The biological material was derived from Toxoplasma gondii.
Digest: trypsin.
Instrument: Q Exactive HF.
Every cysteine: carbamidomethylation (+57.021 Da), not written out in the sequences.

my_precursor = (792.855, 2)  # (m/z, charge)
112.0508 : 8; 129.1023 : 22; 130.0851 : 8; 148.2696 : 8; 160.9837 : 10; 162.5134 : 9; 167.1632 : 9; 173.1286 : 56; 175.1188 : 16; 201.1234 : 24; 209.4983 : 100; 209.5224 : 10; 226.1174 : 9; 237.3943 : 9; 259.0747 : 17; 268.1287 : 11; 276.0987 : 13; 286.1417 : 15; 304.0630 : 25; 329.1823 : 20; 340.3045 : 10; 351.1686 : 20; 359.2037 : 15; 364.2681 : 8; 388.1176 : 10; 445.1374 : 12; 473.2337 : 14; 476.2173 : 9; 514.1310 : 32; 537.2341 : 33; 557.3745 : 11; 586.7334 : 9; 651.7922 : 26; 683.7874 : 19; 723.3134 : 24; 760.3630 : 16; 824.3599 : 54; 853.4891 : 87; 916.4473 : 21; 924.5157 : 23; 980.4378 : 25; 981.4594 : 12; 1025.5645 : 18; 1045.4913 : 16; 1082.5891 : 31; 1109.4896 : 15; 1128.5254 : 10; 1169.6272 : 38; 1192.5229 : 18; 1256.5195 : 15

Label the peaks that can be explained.
351.1686 y3 +GM(+15.99)K; 537.2341 y5 +GE; 723.3134 y6 +W; 824.3599 y7 +T; 1109.4896 y10 +EGV; 1256.5195 y11 +M(+15.99); 201.1234 b2 +SI; 329.1823 b3 +Q; 476.2173 b4 +M(+15.99); 129.1023 y1-H2O; 130.0851 y1-NH3; 473.2337 y5-CH4SO; 760.3630 y7-CH4SO; 916.4473 y9-CH4SO; 1045.4913 y10-CH4SO; 1192.5229 y11-CH4SO; 683.7874 y12-H2O++; 173.1286 a2; 268.1287 internal-EGV-H2O; 286.1417 internal-EGV

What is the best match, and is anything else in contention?
- SIQM(+15.99)EGVTWGEGM(+15.99)K (0.99)
Likely co-fragmented peptide: TTTLSGTAPAAGVVPSR, charge 2, m/z 793.43; its peaks: 175.1188 y1; 359.2037 y3; 853.4891 y9; 1082.5891 y12; 1169.6272 y13